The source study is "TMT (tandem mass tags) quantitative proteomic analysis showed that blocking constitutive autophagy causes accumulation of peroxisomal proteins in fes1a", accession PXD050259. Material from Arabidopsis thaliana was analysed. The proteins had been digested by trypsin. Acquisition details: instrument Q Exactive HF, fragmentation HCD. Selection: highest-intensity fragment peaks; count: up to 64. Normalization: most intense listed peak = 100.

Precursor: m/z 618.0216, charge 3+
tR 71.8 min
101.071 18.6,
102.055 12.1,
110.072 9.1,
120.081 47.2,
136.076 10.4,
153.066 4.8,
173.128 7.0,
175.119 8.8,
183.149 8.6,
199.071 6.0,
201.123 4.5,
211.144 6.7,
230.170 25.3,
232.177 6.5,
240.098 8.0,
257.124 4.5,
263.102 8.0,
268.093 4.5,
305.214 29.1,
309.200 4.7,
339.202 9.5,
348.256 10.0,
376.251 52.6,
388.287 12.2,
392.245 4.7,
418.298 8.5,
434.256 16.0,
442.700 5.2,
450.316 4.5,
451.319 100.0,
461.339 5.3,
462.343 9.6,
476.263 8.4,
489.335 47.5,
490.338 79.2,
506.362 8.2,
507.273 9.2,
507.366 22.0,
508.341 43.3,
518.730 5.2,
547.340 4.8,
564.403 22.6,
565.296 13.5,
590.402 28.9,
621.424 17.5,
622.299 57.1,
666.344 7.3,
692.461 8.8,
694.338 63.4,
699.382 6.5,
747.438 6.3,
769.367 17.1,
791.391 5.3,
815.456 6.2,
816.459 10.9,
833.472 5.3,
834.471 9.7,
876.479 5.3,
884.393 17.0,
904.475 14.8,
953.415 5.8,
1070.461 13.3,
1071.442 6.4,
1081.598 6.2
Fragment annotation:
  451.319 y1 +K(tmtpro)
  508.341 y2 +G
  621.424 y3 +L
  692.461 y4 +A
  434.256 b1 +(tmtpro)-E
  565.296 b2 +M
  694.338 b3 +E
  791.391 b4 +P
  904.475 b5 +L
  666.344 a3
  876.479 a5
  339.202 PLQ internal
  101.071 imm(Q)
  102.055 imm(E)
  305.214 whole tag
Best match: (tmtpro)-EMEPLQQALGK(tmtpro), probability 99%
Backbone bonds with an ion: 9 of 10
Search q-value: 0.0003
Residues whose order the peaks leave open: none